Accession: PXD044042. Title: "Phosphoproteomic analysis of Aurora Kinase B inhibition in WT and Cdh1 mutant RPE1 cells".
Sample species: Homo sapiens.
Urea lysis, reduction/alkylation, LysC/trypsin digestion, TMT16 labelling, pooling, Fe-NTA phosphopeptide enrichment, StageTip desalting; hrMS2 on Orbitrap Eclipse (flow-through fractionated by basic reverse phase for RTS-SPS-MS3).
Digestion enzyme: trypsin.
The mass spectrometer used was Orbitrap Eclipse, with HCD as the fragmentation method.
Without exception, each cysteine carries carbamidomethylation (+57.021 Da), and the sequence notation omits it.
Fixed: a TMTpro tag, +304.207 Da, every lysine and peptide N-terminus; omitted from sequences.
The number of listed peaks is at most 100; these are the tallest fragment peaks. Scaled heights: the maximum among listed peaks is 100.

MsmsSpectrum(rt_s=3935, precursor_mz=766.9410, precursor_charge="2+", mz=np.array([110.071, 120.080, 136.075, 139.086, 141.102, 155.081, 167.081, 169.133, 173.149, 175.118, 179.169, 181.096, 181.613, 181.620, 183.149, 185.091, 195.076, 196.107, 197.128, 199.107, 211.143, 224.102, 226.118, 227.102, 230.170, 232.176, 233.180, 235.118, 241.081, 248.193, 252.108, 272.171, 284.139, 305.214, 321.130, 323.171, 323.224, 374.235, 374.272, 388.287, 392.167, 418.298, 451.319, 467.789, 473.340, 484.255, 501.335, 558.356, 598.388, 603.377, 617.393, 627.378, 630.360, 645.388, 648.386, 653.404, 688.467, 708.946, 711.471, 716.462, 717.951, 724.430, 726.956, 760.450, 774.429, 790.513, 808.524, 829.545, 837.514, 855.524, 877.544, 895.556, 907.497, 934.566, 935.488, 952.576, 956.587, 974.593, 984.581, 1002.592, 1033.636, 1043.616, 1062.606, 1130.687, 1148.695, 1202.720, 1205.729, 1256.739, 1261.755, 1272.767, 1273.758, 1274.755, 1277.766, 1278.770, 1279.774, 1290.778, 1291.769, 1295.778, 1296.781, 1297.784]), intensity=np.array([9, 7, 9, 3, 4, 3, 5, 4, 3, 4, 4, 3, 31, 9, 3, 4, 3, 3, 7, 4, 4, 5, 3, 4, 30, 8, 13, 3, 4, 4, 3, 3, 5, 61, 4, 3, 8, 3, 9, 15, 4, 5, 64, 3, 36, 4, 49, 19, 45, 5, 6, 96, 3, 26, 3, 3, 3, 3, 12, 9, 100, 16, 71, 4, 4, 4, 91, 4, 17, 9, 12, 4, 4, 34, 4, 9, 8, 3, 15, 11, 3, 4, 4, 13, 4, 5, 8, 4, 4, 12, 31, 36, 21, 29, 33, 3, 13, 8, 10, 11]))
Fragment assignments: 717.951 = prec-H3PO4++; 627.378 = b4-H3PO4; 808.524 = y4; 451.319 = y1; 305.214 = cleaved tag; 501.335 = b2; 598.388 = y2; 473.340 = a2; 934.566 = y6-H3PO4; 558.356 = b3; 837.514 = b6-H3PO4; 724.430 = b5-H3PO4; 984.581 = b7-H3PO4; 711.471 = y3; 877.544 = y5-H3PO4; 374.272 = a1; 120.080 = immonium F; 790.513 = y4-H2O; 935.488 = b6; 907.497 = a6; 211.143 = int. PL; 183.149 = int. PL-CO; 1033.636 = y7-H3PO4; 467.789 = y6-H3PO4++
Leading candidate: PVGS(+79.97)PLFK
Probability: 0.99
Next best: -
PTMs: phosphorylation on S4
Molecular formula: C57[13C]14H116N11[15N]4O19P
Bonds covered: 6 of 7
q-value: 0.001
Protein: PHD finger protein 3 (PHF3, Q92576)
Protein's organism: Homo sapiens
Order not fixed by the main ion series: P1-V2